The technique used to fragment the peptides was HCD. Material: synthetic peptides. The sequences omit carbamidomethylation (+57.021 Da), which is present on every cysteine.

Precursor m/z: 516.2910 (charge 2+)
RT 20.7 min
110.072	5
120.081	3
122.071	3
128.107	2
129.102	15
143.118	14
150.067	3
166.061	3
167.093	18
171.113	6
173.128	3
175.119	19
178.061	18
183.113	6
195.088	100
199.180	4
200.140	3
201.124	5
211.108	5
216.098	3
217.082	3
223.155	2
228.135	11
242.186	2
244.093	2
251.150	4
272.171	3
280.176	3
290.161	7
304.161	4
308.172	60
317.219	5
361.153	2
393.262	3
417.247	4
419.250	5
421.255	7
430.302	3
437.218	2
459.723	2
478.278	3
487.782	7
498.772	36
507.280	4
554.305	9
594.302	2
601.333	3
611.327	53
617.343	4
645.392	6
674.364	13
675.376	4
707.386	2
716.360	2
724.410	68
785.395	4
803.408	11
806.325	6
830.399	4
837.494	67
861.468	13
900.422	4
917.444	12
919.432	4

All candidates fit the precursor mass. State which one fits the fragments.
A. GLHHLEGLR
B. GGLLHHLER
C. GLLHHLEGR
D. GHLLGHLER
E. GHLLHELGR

D

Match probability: 0.99
Fragment annotation:
175.119 y1
304.161 y2
417.247 y3
554.305 y4
611.327 y5
724.410 y6
837.494 y7
419.250 y7^2
487.782 y8^2
195.088 b2
308.172 b3
421.255 b4
478.278 b5
594.302 y5-NH3
707.386 y6-NH3
290.161 b3-H2O
167.093 a2
280.176 a3
393.262 a4
143.118 internal LG-CO
171.113 internal LG
223.155 internal HL-CO
251.150 internal HL
437.218 internal GHLE
110.072 imm. H